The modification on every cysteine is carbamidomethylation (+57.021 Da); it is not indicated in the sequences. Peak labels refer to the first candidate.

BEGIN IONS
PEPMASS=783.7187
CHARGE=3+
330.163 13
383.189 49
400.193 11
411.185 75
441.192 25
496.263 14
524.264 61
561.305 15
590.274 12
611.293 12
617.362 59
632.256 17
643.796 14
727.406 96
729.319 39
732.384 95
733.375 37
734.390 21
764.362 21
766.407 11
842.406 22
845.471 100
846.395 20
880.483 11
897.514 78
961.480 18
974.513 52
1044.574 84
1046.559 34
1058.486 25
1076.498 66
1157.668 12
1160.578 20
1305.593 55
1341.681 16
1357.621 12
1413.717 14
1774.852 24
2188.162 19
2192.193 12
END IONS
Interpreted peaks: 617.362 y_6, 732.384 y_7 +D, 845.471 y_8 +I, 974.513 y_9 +E, 1160.578 y_11 +DA, 1076.498 b_9, 441.192 b_4-H2O, 729.319 b_6-H2O, 842.406 b_7-H2O, 1058.486 b_9-H2O, 643.796 b_11-H2O(2+), 1357.621 b_12-H2O, 330.163 int(TLD)
Shortlist:
* ETLDKCLTDLDAEIDSLAQAK (prob. 0.90)
Precursor mass error: -3.2 ppm; Share of listed intensity explained: 39%; Bond coverage: 6 of 20; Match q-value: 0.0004; From protein: Tektin-2 (Tekt2, Q922G7); Protein positions: 76-96; Species: Mus musculus; Precursor neutral mass: 2348.134 Da; Order not fixed by the main ion series: E1-D9, D11-A12, S16-K21

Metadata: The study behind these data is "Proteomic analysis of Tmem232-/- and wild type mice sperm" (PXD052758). The origin of the sample is Mus musculus. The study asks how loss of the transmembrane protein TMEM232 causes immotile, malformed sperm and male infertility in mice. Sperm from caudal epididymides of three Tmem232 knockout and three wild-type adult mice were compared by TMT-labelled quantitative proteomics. Protease for the digest: trypsin. Data were collected on timsTOF Pro. Where isotope peaks gave a fragment's charge, it was converted to its singly charged m/z.